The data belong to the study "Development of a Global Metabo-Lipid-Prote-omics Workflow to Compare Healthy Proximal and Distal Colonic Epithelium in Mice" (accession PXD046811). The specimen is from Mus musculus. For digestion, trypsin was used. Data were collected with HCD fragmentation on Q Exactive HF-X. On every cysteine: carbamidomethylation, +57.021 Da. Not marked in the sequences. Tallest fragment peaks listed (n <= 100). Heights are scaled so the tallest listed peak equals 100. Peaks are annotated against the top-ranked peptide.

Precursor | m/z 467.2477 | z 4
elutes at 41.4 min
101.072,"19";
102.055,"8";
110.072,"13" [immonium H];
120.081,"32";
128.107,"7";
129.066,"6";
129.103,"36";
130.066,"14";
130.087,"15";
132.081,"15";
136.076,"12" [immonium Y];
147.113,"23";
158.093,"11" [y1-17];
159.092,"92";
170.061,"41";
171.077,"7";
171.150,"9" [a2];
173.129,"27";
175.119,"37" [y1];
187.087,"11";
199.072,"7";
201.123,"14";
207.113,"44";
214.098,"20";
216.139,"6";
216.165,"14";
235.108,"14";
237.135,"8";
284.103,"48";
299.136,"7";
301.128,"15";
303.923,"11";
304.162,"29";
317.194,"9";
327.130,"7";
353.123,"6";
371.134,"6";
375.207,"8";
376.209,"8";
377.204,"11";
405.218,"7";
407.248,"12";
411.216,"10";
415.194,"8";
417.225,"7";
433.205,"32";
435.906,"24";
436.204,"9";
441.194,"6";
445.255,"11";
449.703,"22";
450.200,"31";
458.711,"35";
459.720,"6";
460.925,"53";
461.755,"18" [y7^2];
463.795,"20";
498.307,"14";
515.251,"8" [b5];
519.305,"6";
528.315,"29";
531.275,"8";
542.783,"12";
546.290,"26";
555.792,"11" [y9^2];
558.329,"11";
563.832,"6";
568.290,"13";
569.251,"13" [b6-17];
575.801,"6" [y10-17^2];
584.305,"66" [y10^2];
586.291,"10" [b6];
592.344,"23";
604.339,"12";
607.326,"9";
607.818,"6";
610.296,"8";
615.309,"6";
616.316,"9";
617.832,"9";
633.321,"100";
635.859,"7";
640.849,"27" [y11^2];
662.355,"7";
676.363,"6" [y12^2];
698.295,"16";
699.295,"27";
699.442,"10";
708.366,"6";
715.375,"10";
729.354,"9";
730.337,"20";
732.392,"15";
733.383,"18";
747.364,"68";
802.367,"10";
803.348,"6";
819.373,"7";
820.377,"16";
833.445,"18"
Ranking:
* VVDNSALGSTPYHRPPR | 90%
PTMs: none
Matched intensity: 14%
Bond coverage: 6 of 16
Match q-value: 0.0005
Protein: Large ribosomal subunit protein uL14m (Mrpl14, Q9D1I6)
Position in protein: 40-56
Order not shown by the fragments: V1-S5, S9-T10, P11-P16
Another precursor seems to contribute: WNSIEER, charge 2, m/z 467.23; its peaks: 301.128 is b2 | 304.162 is y2 | 433.205 is y3 | 546.290 is y4 | 633.321 is y5 | 747.364 is y6